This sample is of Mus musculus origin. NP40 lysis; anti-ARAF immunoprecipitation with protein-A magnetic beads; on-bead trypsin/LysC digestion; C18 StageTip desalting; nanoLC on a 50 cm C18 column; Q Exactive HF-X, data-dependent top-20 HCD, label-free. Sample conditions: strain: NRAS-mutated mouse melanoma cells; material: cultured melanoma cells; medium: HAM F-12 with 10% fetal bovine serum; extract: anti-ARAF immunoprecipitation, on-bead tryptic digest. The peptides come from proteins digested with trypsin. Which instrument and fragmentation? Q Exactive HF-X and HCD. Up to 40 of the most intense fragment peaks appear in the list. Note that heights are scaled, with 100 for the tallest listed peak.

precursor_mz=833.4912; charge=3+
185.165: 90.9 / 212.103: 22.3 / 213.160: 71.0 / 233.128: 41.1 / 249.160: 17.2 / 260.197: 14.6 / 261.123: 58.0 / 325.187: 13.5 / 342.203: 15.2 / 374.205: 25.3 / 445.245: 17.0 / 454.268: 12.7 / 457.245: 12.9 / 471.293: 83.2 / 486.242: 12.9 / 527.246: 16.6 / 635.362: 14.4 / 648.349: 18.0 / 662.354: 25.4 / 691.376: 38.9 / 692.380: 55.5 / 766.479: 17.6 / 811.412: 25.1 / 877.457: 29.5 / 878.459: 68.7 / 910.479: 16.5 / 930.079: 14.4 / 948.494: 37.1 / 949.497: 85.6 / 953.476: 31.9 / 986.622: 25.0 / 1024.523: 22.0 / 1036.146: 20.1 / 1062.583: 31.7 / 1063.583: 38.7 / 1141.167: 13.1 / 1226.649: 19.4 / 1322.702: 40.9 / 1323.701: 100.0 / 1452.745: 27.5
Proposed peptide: (+42.01)-AEGQVLVLDGRGHLLGRLAAIVAK (0.90)
Mods: acetylation on the N-terminus; Precursor error: +1.0 ppm; Matched intensity: 16%; Backbone bonds with an ion: 6 of 23; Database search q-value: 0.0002; Residues whose order the peaks leave open: A1-Q4, V7-D9, R11-V22, A23-K24
Assignments:
185.165: 90.9 "unknown" / 212.103: 22.3 "unknown" / 213.160: 71.0 "unknown" / 233.128: 41.1 "unknown" / 249.160: 17.2 "unknown" / 260.197: 14.6 "unknown" / 261.123: 58.0 "unknown" / 325.187: 13.5 "unknown" / 342.203: 15.2 "unknown" / 374.205: 25.3 "unknown" / 445.245: 17.0 "unknown" / 454.268: 12.7 "unknown" / 457.245: 12.9 "unknown" / 471.293: 83.2 "unknown" / 486.242: 12.9 "unknown" / 527.246: 16.6 "b5+" / 635.362: 14.4 "unknown" / 648.349: 18.0 "unknown" / 662.354: 25.4 "unknown" / 691.376: 38.9 "unknown" / 692.380: 55.5 "unknown" / 766.479: 17.6 "y15++" / 811.412: 25.1 "unknown" / 877.457: 29.5 "unknown" / 878.459: 68.7 "unknown" / 910.479: 16.5 "unknown" / 930.079: 14.4 "y18++" / 948.494: 37.1 "unknown" / 949.497: 85.6 "b9-H2O+" / 953.476: 31.9 "unknown" / 986.622: 25.0 "y19++" / 1024.523: 22.0 "b10+" / 1036.146: 20.1 "y20++" / 1062.583: 31.7 "unknown" / 1063.583: 38.7 "unknown" / 1141.167: 13.1 "b22++" / 1226.649: 19.4 "unknown" / 1322.702: 40.9 "unknown" / 1323.701: 100.0 "unknown" / 1452.745: 27.5 "unknown"
Likely co-fragmented peptide: IVEPYIAWGYPNLK (2+), giving 213.160 -> b2+, 260.197 -> y2+, 342.203 -> b3+, 471.293 -> y4+, 691.376 -> y6+, 877.457 -> y7+, 948.494 -> y8+